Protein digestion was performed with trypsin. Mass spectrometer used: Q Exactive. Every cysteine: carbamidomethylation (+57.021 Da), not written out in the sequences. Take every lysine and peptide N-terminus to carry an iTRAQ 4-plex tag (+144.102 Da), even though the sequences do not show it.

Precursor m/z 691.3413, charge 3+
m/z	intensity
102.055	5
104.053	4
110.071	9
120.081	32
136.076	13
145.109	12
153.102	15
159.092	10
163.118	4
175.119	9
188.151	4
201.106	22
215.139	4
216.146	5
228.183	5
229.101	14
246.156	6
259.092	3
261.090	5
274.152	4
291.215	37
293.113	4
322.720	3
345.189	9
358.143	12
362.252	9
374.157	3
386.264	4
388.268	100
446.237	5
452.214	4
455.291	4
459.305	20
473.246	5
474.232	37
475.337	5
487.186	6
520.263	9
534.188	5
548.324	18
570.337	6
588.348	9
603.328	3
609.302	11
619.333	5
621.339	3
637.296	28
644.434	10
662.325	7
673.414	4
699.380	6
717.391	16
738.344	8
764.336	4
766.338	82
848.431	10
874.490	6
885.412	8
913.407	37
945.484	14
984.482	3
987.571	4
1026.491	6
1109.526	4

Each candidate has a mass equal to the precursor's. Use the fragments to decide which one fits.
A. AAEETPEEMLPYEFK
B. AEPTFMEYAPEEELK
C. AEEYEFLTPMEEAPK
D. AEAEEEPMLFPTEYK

C; AEEYEFLTPMEEAPK.

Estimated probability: 0.99
Identified fragments:
ion	m/z
y1	291.22
y2	388.27
y3	459.31
y4	588.35
y5	717.39
y6	848.43
y7	945.48
y7 2+	473.25
b1	216.15
b2	345.19
b3	474.23
b4	637.30
b5	766.34
b6	913.41
b7	1026.49
y4-H2O	570.34
y5-H2O	699.38
b8-H2O	1109.53
a1	188.15
a3	446.24
a4	609.30
a5	738.34
a6	885.41
PM-CO internal	201.11
LT internal	215.14
PM internal	229.10
EE internal	259.09
ME internal	261.09
EY internal	293.11
PME internal	358.14
PMEE internal	487.19
imm(E)	102.06
imm(M)	104.05
imm(F)	120.08
imm(Y)	136.08
tag ion	145.11